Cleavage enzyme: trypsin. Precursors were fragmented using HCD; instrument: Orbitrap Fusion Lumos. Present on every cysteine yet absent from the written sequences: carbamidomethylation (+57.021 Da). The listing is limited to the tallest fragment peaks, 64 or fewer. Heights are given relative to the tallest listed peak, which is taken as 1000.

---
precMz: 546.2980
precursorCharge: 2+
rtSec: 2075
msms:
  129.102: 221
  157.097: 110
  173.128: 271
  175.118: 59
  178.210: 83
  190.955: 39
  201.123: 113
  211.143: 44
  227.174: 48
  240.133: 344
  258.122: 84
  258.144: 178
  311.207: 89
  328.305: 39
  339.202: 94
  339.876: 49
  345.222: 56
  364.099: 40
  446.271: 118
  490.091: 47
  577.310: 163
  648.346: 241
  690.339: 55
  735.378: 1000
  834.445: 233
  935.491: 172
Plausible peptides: {"GVTVSAMTGLR": "almost certain, 99%"}
Mods: none; Chemical formula: C45H82N14O15S; Monoisotopic mass: 1090.5805 Da; Bonds covered: 8 of 10; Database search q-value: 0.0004; Observed mass: 1090.581 Da; Residues whose order the peaks leave open: G1-V2, G9-L10
Annotated peaks: 175.118: y1; 345.222: y3; 446.271: y4; 577.310: y5; 648.346: y6; 735.378: y7; 834.445: y8; 935.491: y9; 157.097: b2; 258.144: b3; 240.133: b3-H2O; 339.202: b4-H2O; 129.102: a2; 173.128: VT-CO internal; 201.123: VT internal